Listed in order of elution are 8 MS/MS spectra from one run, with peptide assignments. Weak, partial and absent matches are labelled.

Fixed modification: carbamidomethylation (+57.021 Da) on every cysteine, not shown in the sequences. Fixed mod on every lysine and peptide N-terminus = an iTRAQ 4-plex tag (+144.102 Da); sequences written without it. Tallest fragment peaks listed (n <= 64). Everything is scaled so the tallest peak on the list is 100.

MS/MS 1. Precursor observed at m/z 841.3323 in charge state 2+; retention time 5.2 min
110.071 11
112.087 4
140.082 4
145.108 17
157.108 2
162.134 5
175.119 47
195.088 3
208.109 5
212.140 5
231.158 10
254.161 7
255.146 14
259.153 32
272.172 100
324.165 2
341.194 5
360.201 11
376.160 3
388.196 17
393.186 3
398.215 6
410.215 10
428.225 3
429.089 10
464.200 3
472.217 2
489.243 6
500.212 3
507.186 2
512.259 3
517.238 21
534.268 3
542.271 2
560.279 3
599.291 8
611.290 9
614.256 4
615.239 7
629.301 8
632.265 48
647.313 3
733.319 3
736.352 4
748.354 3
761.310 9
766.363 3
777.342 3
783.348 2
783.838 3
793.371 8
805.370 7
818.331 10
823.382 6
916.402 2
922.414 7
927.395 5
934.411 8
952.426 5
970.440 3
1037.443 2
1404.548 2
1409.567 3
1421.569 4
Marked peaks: 175.12 [y1 +R], 272.17 [y2 +P], 259.15 [b1 +N], 388.20 [b2 +E], 517.24 [b3 +E], 632.27 [b4 +D], 761.31 [b5 +E], 818.33 [b6 +G], 157.11 [y1-H2O], 254.16 [y2-H2O], 255.15 [y2-NH3], 341.19 [y3-H3PO4], 428.23 [y4-H3PO4], 542.27 [y5-H3PO4], 629.30 [y6-H3PO4], 766.36 [y7-H3PO4], 823.38 [y8-H3PO4], 952.43 [y9-H3PO4], 500.21 [b3-NH3], 614.26 [b4-H2O], 615.24 [b4-NH3], 1409.57 [b12-H3PO4], 231.16 [a1], 360.20 [a2], 489.24 [a3], 733.32 [a5], 195.09 [int(GH)], 110.07 [H immonium], 112.09 [R-NH3 immonium], 145.11 [tag ion]
Proposed sequence: NEEDEGHSNSS(+79.97)PR
Reliability: 0.95

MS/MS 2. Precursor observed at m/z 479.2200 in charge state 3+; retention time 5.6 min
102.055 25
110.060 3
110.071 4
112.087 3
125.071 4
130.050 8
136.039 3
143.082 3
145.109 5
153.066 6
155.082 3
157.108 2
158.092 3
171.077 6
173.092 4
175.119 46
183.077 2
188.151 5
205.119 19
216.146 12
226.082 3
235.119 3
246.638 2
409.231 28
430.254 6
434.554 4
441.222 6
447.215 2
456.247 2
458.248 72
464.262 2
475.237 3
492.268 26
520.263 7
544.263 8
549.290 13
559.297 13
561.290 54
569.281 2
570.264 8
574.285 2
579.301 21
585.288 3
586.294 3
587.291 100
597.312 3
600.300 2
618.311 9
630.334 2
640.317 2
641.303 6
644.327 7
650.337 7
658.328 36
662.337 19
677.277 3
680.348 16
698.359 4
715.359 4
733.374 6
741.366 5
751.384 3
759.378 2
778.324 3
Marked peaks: 175.12 [y1 +R], 409.23 [y3 +PH], 205.12 [y3 2+], 677.28 [y5 +ST(+79.97)], 778.32 [y6 +T], 216.15 [b1 +A], 458.25 [b3 +QN], 587.29 [b4 +E], 658.33 [b5 +A], 759.38 [b6 +T], 157.11 [y1-H2O], 158.09 [y1-NH3], 492.27 [y4-H3PO4], 246.64 [y4-H3PO4 2+], 579.30 [y5-H3PO4], 680.35 [y6-H3PO4], 751.38 [y7-H3PO4], 441.22 [b3-NH3], 569.28 [b4-H2O], 570.26 [b4-NH3], 640.32 [b5-H2O], 641.30 [b5-NH3], 741.37 [b6-H2O], 188.15 [a1], 430.25 [a3], 559.30 [a4], 630.33 [a5], 155.08 [int(AT-H2O)], 173.09 [int(AT)], 235.12 [int(PH)], 102.06 [E immonium], 110.07 [H immonium], 112.09 [R-NH3 immonium], 145.11 [tag ion]
Proposed sequence: AQNEATST(+79.97)PHR
Reliability: 0.99

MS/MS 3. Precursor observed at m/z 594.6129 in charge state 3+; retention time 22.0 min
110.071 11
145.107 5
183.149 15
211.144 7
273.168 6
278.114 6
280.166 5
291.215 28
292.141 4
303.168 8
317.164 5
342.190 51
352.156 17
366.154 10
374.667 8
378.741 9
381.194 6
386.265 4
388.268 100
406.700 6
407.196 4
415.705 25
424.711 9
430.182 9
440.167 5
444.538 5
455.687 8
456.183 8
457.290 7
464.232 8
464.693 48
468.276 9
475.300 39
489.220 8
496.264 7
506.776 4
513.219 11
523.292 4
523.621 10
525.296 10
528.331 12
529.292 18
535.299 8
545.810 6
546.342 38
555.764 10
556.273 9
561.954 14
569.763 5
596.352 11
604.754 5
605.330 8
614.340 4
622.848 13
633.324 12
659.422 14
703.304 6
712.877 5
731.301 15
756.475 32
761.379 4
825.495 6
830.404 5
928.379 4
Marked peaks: 291.22 [y1 +K], 388.27 [y2 +P], 475.30 [y3 +S], 546.34 [y4 +A], 659.42 [y5 +L], 756.48 [y6 +P], 378.74 [y6 2+], 273.17 [b1 +Q], 440.17 [b2 +S(+79.97)], 731.30 [b5 +PGH], 366.15 [b5 2+], 430.18 [b6 2+ +Q], 457.29 [y3-H2O], 528.33 [y4-H2O], 825.50 [y7-H3PO4], 545.81 [y9-H3PO4 2+], 622.85 [y11-H3PO4 2+], 342.19 [b2-H3PO4], 496.26 [b4-H3PO4], 633.32 [b5-H3PO4], 317.16 [b5-H3PO4 2+], 761.38 [b6-H3PO4], 381.19 [b6-H3PO4 2+], 928.38 [b7-H3PO4], 464.69 [b7-H3PO4 2+], 513.22 [b8-H3PO4 2+], 569.76 [b9-H3PO4 2+], 703.30 [a5], 561.95 [precursor-H3PO4 3+], 183.15 [int(PL-CO)], 211.14 [int(PL)], 292.14 [int(PGH)], 110.07 [H immonium], 145.11 [tag ion]
Proposed sequence: QS(+79.97)PGHQS(+79.97)PLASPK
Reliability: 0.99

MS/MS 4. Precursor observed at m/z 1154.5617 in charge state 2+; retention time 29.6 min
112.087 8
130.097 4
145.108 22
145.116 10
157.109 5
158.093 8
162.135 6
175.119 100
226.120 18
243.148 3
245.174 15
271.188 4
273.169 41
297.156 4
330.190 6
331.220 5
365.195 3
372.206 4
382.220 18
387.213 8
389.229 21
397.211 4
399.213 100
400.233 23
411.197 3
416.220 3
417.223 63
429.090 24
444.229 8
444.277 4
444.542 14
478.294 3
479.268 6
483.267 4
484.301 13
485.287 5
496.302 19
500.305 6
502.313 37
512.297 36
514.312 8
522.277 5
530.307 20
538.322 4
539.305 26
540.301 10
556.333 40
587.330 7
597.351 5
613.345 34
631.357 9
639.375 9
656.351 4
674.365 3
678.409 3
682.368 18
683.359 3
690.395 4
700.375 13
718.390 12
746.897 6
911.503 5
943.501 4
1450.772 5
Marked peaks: 175.12 [y1 +R], 331.22 [y2 +R], 556.33 [y4 +PQ], 273.17 [b1 +Q], 330.19 [b2 +G], 417.22 [b3 +S], 530.31 [b4 +I], 631.36 [b5 +T], 718.39 [b6 +S], 943.50 [b8 +PQ], 157.11 [y1-H2O], 158.09 [y1-NH3], 538.32 [y4-H2O], 539.31 [y4-NH3], 639.38 [y5-H3PO4], 399.21 [b3-H2O], 512.30 [b4-H2O], 613.35 [b5-H2O], 700.38 [b6-H2O], 245.17 [a1], 389.23 [a3], 502.31 [a4], 690.40 [a6], 226.12 [int(PQ)], 297.16 [int(PQA)], 382.22 [int(PQR)], 411.20 [int(PQAN)], 112.09 [R-NH3 immonium], 145.11 [tag ion], 540.30 [y4-NH3 13C]
Proposed sequence: QGSITSPQANEQSVT(+79.97)PQRR
Reliability: 0.95

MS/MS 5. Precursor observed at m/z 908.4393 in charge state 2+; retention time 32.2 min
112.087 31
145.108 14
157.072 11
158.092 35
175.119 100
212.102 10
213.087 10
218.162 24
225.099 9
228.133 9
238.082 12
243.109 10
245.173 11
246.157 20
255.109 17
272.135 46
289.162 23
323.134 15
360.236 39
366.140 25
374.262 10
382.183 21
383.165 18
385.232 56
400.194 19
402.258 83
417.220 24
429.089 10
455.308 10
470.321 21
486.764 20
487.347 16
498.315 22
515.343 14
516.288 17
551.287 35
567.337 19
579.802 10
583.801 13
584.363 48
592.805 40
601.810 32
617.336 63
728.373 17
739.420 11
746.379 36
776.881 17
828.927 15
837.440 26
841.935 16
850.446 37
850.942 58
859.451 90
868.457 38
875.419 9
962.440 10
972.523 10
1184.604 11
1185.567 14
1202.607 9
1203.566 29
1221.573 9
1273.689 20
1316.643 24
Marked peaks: 175.12 [y1 +R], 289.16 [y2 +N], 417.22 [y3 +Q], 516.29 [y4 +V], 617.34 [y5 +T], 746.38 [y6 +E], 875.42 [y7 +E], 246.16 [b1 +T], 402.26 [b2 +R], 515.34 [b3 +L], 158.09 [y1-NH3], 272.14 [y2-NH3], 400.19 [y3-NH3], 728.37 [y6-H2O], 1203.57 [y11-H3PO4], 1316.64 [y12-H3PO4], 385.23 [b2-NH3], 498.32 [b3-NH3], 584.36 [b4-H3PO4], 972.52 [b8-H3PO4], 486.76 [b8-H3PO4 2+], 551.29 [b9-H3PO4 2+], 1202.61 [b10-H3PO4], 601.81 [b10-H3PO4 2+], 218.16 [a1], 374.26 [a2], 487.35 [a3], 859.45 [precursor-H3PO4 2+], 228.13 [int(VQ)], 243.11 [int(QN)], 112.09 [R-NH3 immonium], 145.11 [tag ion]
Proposed sequence: TRLS(+79.97)TASEETVQNR
Reliability: 0.60
Runners-up: TRLSTAS(+79.97)EETVQNR, 0.20; TRLST(+79.97)ASEETVQNR, 0.20
Localization is not certain.

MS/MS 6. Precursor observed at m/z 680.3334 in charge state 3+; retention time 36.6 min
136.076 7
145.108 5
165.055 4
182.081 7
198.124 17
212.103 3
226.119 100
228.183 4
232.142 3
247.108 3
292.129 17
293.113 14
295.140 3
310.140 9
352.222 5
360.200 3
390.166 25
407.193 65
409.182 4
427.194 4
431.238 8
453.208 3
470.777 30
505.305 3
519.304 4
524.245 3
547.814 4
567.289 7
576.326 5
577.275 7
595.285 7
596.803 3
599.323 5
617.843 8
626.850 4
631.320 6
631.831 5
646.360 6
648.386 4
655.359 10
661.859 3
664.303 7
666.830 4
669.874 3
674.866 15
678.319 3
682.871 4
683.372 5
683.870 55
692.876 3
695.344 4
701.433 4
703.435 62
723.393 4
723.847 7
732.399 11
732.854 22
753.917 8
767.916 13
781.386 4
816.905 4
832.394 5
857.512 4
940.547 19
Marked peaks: 182.08 [y1 +Y], 310.14 [y2 +Q], 407.19 [y3 +P], 232.14 [b1 +S], 360.20 [b2 +Q], 431.24 [b3 +A], 703.44 [b4 +K], 352.22 [b4 2+], 857.51 [b6 +PG], 596.80 [b9 2+ +T(+79.97)PG], 732.85 [b13 2+], 781.39 [b14 2+ +P], 816.91 [b15 2+ +A], 292.13 [y2-H2O], 293.11 [y2-NH3], 390.17 [y3-NH3], 940.55 [b7-H3PO4], 470.78 [b7-H3PO4 2+], 519.30 [b8-H3PO4 2+], 547.81 [b9-H3PO4 2+], 576.33 [b10-H3PO4 2+], 626.85 [b11-H3PO4 2+], 666.83 [b11-H2O 2+], 655.36 [b12-H3PO4 2+], 695.34 [b12-H2O 2+], 683.87 [b13-H3PO4 2+], 723.85 [b13-H2O 2+], 732.40 [b14-H3PO4 2+], 767.92 [b15-H3PO4 2+], 198.12 [int(PQ-CO)], 212.10 [int(PGG)], 226.12 [int(PQ)], 427.19 [int(PGGTGG)], 136.08 [Y immonium], 145.11 [tag ion]
Proposed sequence: SQAKPGT(+79.97)PGGTGGPAPQY
Reliability: 0.99

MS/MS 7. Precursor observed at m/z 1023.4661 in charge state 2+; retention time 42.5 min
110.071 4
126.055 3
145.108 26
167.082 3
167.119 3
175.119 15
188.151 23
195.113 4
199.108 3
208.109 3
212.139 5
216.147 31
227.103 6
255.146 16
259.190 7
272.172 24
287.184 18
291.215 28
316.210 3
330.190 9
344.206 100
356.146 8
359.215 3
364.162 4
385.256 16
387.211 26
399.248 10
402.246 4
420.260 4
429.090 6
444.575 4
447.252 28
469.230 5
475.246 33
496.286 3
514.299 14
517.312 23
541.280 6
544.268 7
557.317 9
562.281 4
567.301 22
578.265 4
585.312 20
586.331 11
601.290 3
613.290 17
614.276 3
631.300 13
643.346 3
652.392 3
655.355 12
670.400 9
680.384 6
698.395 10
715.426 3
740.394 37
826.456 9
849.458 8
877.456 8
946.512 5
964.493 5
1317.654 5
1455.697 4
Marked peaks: 175.12 [y1 +R], 272.17 [y2 +P], 385.26 [y3 +L], 514.30 [y4 +E], 643.35 [y5 +E], 740.39 [y6 +P], 877.46 [y7 +H], 964.49 [y8 +S], 1317.65 [y12], 216.15 [b1 +A], 287.18 [b2 +A], 344.21 [b3 +G], 475.25 [b4 +M], 562.28 [b5 +S], 255.15 [y2-NH3], 496.29 [y4-H2O], 544.27 [b5-H2O], 631.30 [b6-H3PO4], 188.15 [a1], 259.19 [a2], 316.21 [a3], 447.25 [a4], 199.11 [int(PE-CO)], 227.10 [int(PE)], 356.15 [int(PEE)], 364.16 [int(HPE)], 469.23 [int(PEEL)], 578.27 [int(PGAQSH)], 110.07 [H immonium], 145.11 [tag ion]
Proposed sequence: AAGMSS(+79.97)PGAQSHPEELPR
Reliability: 0.95

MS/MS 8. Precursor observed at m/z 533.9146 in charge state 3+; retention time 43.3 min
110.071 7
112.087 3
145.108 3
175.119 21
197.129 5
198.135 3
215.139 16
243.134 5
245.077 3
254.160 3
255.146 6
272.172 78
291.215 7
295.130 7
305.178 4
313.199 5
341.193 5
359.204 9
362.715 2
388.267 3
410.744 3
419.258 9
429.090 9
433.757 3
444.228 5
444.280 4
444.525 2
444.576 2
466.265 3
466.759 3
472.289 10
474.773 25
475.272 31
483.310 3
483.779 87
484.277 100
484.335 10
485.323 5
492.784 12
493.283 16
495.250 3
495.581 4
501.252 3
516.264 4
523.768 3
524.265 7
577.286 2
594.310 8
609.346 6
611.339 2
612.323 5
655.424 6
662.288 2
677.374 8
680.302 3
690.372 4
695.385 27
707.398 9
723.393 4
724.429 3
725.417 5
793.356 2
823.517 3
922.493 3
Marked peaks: 175.12 [y1 +R], 272.17 [y2 +P], 359.20 [y3 +S], 472.29 [y4 +L], 609.35 [y5 +H], 305.18 [y5 2+], 723.39 [y6 +N], 254.16 [y2-H2O], 255.15 [y2-NH3], 341.19 [y3-H2O], 680.30 [b5-H3PO4], 501.25 [precursor-H3PO4 3+], 110.07 [H immonium], 112.09 [R-NH3 immonium], 145.11 [tag ion]
Proposed sequence: YSSS(+79.97)EVNHLSPR
Reliability: 0.45
Runners-up: YS(+79.97)SSEVNHLSPR, 0.25; YSS(+79.97)SEVNHLSPR, 0.25
Localization is not certain.

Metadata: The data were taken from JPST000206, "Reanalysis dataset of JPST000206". Taxon: Homo sapiens. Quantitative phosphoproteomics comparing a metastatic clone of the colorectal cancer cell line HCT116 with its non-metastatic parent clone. Sample conditions: strain: HCT116; material: cells; extract: IMAC phosphopeptide enrichment; itraq mix: metastatic clone (116, 117) and non-metastatic parent clone (114, 115). Proteolysis: trypsin. The data come from LTQ Orbitrap Velos.